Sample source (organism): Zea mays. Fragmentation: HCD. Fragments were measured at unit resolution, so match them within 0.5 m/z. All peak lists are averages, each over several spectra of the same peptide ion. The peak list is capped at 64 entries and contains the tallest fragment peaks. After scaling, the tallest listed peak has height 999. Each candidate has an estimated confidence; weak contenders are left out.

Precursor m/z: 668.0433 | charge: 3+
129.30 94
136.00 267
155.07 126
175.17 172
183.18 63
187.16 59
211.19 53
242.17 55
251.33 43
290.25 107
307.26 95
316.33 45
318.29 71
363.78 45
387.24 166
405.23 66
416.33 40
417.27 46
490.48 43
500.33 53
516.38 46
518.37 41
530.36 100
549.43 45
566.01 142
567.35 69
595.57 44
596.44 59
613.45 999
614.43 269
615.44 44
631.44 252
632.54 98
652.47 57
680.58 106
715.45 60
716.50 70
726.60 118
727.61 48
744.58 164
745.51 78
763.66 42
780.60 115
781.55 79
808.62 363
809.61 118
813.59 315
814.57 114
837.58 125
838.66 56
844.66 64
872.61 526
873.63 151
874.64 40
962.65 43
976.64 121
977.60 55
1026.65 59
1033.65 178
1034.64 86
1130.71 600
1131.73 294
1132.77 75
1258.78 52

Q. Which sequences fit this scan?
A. RM[Oxidation]IITLQPGYSIPLLDR
Conf.: 0.99

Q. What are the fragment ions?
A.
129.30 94 ?
136.00 267 ?
155.07 126 ?
175.17 172 y1
183.18 63 ?
187.16 59 ?
211.19 53 ?
242.17 55 ?
251.33 43 ?
290.25 107 y2
307.26 95 y5^2 or b5-18^2
316.33 45 b5^2
318.29 71 ?
363.78 45 ?
387.24 166 ?
405.23 66 ?
416.33 40 ?
417.27 46 b3
490.48 43 ?
500.33 53 ?
516.38 46 y4
518.37 41 ?
530.36 100 b4
549.43 45 ?
566.01 142 y10^2
567.35 69 ?
595.57 44 ?
596.44 59 y5-17
613.45 999 y5
614.43 269 ?
615.44 44 ?
631.44 252 b5
632.54 98 b5 iso1
652.47 57 ?
680.58 106 ?
715.45 60 ?
716.50 70 a6
726.60 118 y6
727.61 48 y6 iso1
744.58 164 b6
745.51 78 b6 iso1
763.66 42 ?
780.60 115 ?
781.55 79 ?
808.62 363 ?
809.61 118 ?
813.59 315 y7
814.57 114 y7 iso1
837.58 125 ?
838.66 56 ?
844.66 64 ?
872.61 526 b7
873.63 151 b7 iso1
874.64 40 ?
962.65 43 ?
976.64 121 y8
977.60 55 y8 iso1
1026.65 59 b9
1033.65 178 y9
1034.64 86 y9 iso1
1130.71 600 y10
1131.73 294 y10 iso1
1132.77 75 ?
1258.78 52 ?

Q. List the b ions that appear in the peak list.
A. b3, b4, b5, b6, b7 and b9.

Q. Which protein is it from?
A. Large ribosomal subunit protein uL23cz/uL23cy (rpl23-A, P09387), residues 74 to 90.